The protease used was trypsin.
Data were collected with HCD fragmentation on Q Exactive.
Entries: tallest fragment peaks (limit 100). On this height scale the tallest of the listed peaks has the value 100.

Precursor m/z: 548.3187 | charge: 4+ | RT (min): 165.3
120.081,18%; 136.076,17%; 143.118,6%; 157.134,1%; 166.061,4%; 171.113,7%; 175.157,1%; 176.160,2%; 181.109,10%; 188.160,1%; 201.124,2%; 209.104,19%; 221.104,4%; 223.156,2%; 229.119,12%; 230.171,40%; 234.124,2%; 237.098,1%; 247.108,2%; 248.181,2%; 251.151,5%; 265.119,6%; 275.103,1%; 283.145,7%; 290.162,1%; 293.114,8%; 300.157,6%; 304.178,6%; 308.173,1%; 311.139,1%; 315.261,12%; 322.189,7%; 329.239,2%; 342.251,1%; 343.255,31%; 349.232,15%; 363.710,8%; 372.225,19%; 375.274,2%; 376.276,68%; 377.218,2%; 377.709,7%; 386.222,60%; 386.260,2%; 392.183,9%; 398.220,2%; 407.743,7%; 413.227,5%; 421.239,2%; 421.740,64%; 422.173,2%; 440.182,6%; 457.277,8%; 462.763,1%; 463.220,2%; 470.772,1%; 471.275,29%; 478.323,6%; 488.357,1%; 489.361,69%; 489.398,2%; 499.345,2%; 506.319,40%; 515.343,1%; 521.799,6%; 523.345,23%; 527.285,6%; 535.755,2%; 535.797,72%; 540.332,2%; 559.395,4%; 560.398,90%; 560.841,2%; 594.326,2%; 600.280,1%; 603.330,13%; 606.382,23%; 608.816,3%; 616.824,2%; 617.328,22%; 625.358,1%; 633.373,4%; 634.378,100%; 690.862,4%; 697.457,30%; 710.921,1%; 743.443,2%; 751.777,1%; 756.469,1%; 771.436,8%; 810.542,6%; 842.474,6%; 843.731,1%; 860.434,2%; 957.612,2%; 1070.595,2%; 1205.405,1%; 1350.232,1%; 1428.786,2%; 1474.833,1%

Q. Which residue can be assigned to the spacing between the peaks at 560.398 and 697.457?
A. The spacing of 137.059 matches histidine (H), whose residue mass is 137.059.

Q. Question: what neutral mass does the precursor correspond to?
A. M = (m/z − 1.00728) × 4 = 2189.246 Da.

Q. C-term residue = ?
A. Lysine, written K.

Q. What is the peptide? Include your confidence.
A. [+229.1629]-LYQHAVEYFLHAIK[+229.1629]
Posterior probability: 0.99

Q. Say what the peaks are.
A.
376.28	y1
489.36	y2
560.40	y3
697.46	y4
349.23	y4 2+
810.54	y5
957.61	y6
560.84	y7 2+
625.36	y8 2+
343.26	b1
506.32	b2
634.38	b3
771.44	b4
386.22	b4 2+
842.47	b5
421.74	b5 2+
471.28	b6 2+
1070.60	b7
535.80	b7 2+
617.33	b8 2+
690.86	b9 2+
377.22	b4-H2O 2+
377.71	b4-NH3 2+
413.23	b5-NH3 2+
462.76	b6-NH3 2+
527.29	b7-NH3 2+
608.82	b8-NH3 2+
315.26	a1
478.32	a2
606.38	a3
743.44	a4
143.12	internal-AV-CO
171.11	internal-AV
181.11	internal-HA-CO
201.12	internal-VE-CO
209.10	internal-HA
223.16	internal-LH-CO
229.12	internal-VE
251.15	internal-LH
265.12	internal-EY-CO
275.10	internal-EY-H2O
283.15	internal-YF-CO
293.11	internal-EY
300.16	internal-AVE
308.17	internal-HAV
311.14	internal-YF
322.19	internal-LHA
392.18	internal-VEY
398.22	internal-FLH
422.17	internal-EYF-H2O
440.18	internal-EYF
463.22	internal-AVEY
120.08	imm. F
136.08	imm. Y
230.17	intact tag

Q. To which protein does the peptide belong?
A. Vacuolar protein sorting-associated protein 4A (VPS4A, Q9UN37), residues 31 to 44.

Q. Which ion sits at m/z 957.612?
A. The ion y6 accounts for m/z 957.612: the last 6 residues (FLHAIK), charge 1+.